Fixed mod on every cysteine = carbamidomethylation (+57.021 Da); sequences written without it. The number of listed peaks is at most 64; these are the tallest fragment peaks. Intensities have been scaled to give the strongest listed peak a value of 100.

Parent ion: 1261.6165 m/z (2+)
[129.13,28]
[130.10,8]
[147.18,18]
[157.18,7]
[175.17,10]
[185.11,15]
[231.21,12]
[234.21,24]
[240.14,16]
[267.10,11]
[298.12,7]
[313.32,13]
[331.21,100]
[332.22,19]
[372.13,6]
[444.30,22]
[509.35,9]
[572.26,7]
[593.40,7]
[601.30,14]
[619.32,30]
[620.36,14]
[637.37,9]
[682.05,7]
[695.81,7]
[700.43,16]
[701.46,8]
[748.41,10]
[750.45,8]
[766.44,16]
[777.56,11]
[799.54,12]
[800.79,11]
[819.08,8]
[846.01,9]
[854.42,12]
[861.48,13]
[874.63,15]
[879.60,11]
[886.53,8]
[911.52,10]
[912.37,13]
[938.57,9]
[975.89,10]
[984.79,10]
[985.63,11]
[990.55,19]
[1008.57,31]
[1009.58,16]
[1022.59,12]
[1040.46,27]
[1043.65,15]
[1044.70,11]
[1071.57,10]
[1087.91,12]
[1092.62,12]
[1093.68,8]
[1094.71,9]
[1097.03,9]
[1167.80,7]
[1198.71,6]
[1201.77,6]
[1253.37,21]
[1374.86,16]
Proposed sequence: ELEKHEIEPSESVEADQQIPSK
Estimated confidence: confident
PTMs: none
Formula: C107H172N28O42
Mass error: +0.0 ppm
Bond coverage: 14 of 21
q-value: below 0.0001
Protein's organism: Mycolicibacterium smegmatis
Neutral mass: 2521.218 Da
Stretches of unproven order: E1-E3, K4-H5, P9-E11, S12-E14
Peak identities: {"147.18": "y1", "234.21": "y2", "331.21": "y3", "444.30": "y4", "572.26": "y5", "700.43": "y6", "886.53": "y8", "1201.77": "y11", "601.30": "y11^2+", "372.13": "b3", "637.37": "b5", "766.44": "b6", "879.60": "b7", "1008.57": "b8", "819.08": "b14^2+", "854.42": "b15^2+", "129.13": "y1-18", "313.32": "y3-18", "619.32": "b5-18", "748.41": "b6-18", "861.48": "b7-18", "990.55": "b8-18", "701.46": "y6 isotope", "1009.58": "b8 isotope"}

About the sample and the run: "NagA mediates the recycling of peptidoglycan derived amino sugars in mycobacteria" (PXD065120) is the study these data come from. Organism: Mycolicibacterium smegmatis. The sample: material: whole cells; medium: Middlebrook 7H9; time: mid-exponential phase (OD600 0.8); genotype: wild type. The enzyme used for digestion was trypsin. The instrument in this experiment was Orbitrap Fusion. Fragment tolerance: 0.5 m/z.